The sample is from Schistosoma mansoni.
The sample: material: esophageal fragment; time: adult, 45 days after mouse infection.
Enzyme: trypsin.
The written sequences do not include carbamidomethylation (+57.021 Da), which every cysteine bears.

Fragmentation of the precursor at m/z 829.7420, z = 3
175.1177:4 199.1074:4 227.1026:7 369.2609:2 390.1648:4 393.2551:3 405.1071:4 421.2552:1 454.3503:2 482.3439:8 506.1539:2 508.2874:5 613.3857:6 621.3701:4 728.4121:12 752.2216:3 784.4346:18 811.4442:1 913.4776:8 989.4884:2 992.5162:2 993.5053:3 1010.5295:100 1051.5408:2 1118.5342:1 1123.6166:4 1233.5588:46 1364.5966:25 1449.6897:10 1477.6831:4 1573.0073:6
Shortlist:
1. RVLIMDTCEDMIPEYLSFVR (confidence 99%)
Modifications: only the fixed ones
Calculated monoisotopic mass: 2486.2008 Da
Precursor mass error: +1.4 ppm
Matched intensity: 96%
Order not fixed by the main ion series: R1-L3, T7-C8, F18-V19
Matched peaks:
y1	175.1177
int. PE-CO	199.1074
int. PE	227.1026
b3	369.2609
int. PEY	390.1648
int. CED	405.1071
y3	421.2552
a4	454.3503
b4	482.3439
int. DTCE	506.1539
y4	508.2874
b5	613.3857
y5	621.3701
b6	728.4121
y6	784.4346
b7-H2O	811.4442
y7	913.4776
b8	989.4884
y8-H2O	992.5162
y8-NH3	993.5053
y8	1010.5295
b9	1118.5342
y9	1123.6166
b10	1233.5588
b11	1364.5966
a12	1449.6897
b12	1477.6831